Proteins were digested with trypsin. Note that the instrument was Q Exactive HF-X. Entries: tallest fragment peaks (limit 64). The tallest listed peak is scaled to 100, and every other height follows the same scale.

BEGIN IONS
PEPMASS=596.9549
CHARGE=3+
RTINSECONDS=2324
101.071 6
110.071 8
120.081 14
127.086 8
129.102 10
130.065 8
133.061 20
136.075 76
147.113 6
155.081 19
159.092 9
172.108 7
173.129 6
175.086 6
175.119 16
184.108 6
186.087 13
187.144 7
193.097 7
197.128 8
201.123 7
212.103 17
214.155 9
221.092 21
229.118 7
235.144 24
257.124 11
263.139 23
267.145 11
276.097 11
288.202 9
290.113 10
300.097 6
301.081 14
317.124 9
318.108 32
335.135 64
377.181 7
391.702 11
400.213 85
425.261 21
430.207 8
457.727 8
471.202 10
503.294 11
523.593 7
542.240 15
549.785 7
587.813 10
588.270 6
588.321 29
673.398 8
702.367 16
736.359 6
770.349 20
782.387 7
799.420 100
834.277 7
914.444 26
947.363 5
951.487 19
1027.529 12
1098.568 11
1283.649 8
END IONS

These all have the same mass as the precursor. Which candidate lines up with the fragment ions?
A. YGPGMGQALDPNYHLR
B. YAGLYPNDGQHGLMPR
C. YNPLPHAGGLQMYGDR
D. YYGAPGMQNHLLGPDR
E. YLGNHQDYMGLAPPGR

Option A.

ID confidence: 99%
Ion assignments: 101.071: imm Q, 110.071: imm H, 127.086: GP-CO internal, 136.075: imm Y, 155.081: GP internal, 175.119: y1, 184.108: PN-CO internal, 186.087: GQ internal, 193.097: a2, 201.123: LD-CO internal, 212.103: PN internal, 221.092: b2, 229.118: LD internal, 257.124: GQA internal, 288.202: y2, 391.702: y6-NH3++, 400.213: y6++, 425.261: y3, 457.727: y7++, 471.202: PGMGQ internal, 523.593: y14+++, 542.240: PGMGQA internal, 549.785: y9++, 588.321: y4, 702.367: y5, 736.359: y13++, 782.387: y6-NH3, 799.420: y6, 914.444: y7, 1027.529: y8, 1098.568: y9, 1283.649: y11